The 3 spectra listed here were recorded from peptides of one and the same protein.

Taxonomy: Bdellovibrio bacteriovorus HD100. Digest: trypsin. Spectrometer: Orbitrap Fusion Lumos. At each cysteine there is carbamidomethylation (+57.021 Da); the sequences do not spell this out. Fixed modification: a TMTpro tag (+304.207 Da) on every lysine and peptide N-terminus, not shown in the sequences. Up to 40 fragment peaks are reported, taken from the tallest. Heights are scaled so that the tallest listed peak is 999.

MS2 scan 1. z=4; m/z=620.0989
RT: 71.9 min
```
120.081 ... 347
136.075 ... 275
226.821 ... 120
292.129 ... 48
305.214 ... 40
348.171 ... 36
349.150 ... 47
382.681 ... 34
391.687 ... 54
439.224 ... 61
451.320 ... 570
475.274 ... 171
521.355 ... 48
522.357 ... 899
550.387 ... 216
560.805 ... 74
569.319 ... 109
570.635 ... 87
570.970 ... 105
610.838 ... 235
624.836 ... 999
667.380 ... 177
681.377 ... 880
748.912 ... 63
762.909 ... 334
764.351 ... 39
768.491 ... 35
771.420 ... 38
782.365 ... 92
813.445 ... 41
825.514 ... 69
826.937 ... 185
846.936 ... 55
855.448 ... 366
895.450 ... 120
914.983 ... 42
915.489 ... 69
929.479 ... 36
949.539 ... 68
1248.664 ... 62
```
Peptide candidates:
1. RYPLDNGQLYQGFVAK (0.99)
Assigned peaks:
120.081,Imm-F
136.075,Imm-Y
292.129,internal-YQ
305.214,tag ion
349.150,internal-YQG
451.320,y1
475.274,b5²⁺
522.357,y2
560.805,b7²⁺
624.836,b8²⁺
681.377,b9²⁺
762.909,b10²⁺
768.491,y4
825.514,y5
826.937,b11²⁺
846.936,b12-NH3²⁺
855.448,b12²⁺
949.539,b5
1248.664,b8

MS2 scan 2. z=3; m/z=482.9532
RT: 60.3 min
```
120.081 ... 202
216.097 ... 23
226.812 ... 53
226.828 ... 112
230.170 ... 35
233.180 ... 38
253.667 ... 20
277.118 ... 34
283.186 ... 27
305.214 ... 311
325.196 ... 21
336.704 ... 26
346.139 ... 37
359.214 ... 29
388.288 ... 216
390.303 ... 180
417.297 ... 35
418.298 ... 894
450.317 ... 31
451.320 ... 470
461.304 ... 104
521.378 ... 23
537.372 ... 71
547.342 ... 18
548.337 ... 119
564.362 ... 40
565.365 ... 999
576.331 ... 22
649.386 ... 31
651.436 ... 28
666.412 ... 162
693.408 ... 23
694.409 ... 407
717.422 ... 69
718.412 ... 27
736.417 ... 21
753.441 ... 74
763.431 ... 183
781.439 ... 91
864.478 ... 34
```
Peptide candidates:
1. IFESTNK (0.99)
Assigned peaks:
120.081,Imm-F
216.097,internal-TN
277.118,internal-FE
283.186,y2²⁺
305.214,tag ion
325.196,y3-NH3²⁺
390.303,a1
418.298,b1
451.320,y1
537.372,a2
548.337,y2-NH3
565.365,b2
649.386,y3-NH3
666.412,y3
694.409,b3
736.417,y4-NH3
753.441,y4
763.431,b4-H2O
781.439,b4
864.478,b5-H2O

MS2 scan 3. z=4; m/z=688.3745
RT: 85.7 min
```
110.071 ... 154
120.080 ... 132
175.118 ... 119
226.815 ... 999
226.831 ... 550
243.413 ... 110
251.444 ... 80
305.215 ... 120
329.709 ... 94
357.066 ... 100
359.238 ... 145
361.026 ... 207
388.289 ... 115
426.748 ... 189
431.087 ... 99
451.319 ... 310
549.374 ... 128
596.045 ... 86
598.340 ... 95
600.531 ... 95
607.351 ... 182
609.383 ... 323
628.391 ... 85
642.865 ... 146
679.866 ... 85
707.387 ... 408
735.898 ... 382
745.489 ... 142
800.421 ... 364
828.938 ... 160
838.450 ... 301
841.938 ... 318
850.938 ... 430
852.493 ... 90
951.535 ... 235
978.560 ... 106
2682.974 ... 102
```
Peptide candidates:
1. RIYDIFTAEGETVLNDHIALR (0.99)
Assigned peaks:
110.071,Imm-H
120.080,Imm-F
175.118,y1
305.215,tag ion
359.238,y3
426.748,b4²⁺
598.340,b7-H2O²⁺
607.351,b7²⁺
609.383,y5
642.865,b8²⁺
707.387,b9²⁺
735.898,b10²⁺
800.421,b11²⁺
838.450,y7
841.938,b12-H2O²⁺
850.938,b12²⁺
852.493,b4
951.535,y8

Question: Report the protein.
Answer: 2-oxoadipate dioxygenase/decarboxylase (Bd2420, Q6MKH3).

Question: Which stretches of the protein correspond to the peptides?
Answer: RIYDIFTAEGETVLNDHIALR (24-44), RYPLDNGQLYQGFVAK (239-254), IFESTNK (259-265).

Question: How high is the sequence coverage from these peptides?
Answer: The covered part amounts to 44 of 267 residues (16%).